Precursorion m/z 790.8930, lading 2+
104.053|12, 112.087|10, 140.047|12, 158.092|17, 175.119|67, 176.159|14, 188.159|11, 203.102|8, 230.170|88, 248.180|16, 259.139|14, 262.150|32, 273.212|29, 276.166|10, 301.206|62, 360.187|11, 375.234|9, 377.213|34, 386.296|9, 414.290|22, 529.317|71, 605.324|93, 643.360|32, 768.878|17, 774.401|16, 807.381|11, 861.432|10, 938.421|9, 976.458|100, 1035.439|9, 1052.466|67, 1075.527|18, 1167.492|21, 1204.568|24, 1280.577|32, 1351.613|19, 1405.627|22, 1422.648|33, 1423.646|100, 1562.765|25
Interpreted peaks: y1 +R 175.119, y2 +T 276.166, y3 +T 377.213, y5 +VE 605.324, y7 +SD 807.381, y8 +M 938.421, y9 +N 1052.466, y10 +N(deam) 1167.492, y11 +L 1280.577, b1 +(tmt)-A 301.206, b2 +L 414.290, b3 +N(deam) 529.317, b4 +N 643.360, b5 +M 774.401, b6 +S 861.432, b7 +D 976.458, b8 +V 1075.527, b9 +E 1204.568, y1-NH3 158.092, y2-NH3 259.139, y3-NH3 360.187, y9-NH3 1035.439, a1 273.212, a2 386.296, internal TT 203.102, M immonium 104.053, R-NH3 immonium 112.087, whole tag 230.170
Best hit: (tmt)-ALN(deam)NMSDVETTR [99%]
Modified residues: a TMT 6/10/11-plex tag on the N-terminus and deamidation on N3
Monoisotopic mass: 1579.7715 Da
Precursor mass error: -0.0 ppm
Explained intensity: 75%
Bond coverage: 11 of 11
Neutral mass: 1579.771 Da

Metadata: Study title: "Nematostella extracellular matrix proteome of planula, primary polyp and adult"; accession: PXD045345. The sample is from Nematostella vectensis. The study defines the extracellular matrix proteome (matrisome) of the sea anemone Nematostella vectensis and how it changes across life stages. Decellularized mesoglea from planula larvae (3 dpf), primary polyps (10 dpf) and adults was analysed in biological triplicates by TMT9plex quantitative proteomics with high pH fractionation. Sample details: material: decellularized mesoglea (extracellular matrix). The digest was prepared with trypsin. Instrument: Q Exactive.